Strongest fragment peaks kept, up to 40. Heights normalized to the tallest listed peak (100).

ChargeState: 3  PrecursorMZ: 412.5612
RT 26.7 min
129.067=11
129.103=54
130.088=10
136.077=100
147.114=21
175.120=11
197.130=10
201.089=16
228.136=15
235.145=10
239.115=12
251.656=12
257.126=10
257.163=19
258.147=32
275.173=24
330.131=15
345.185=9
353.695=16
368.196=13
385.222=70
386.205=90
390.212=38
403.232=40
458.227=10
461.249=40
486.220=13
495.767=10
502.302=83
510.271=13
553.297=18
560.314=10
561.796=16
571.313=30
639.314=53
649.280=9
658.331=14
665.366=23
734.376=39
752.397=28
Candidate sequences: {"LKAEEYVQQK": "99%"}
Modified residues: none; Molecular formula: C55H90N14O18; Mass error: +4.9 ppm; Matched intensity: 70%; Species: Homo sapiens; Neutral mass: 1234.662 Da; Order taken from the database: K2-E5
Fragment annotation: 129.103 y1-H2O | 130.088 y1-NH3 | 136.077 Y immonium | 147.114 y1 | 201.089 internal AE | 228.136 internal VQ | 251.656 y4++ | 257.126 internal QQ | 257.163 y2-H2O | 258.147 y2-NH3 | 275.173 y2 | 330.131 internal AEE | 385.222 y3-H2O | 386.205 y3-NH3 | 403.232 y3 | 458.227 internal KAEE | 502.302 y4 | 553.297 b5-H2O | 561.796 y9++ | 571.313 b5 | 665.366 y5 | 734.376 b6

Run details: organism=Homo sapiens. Protease used: trypsin. Method used for fragmentation: HCD.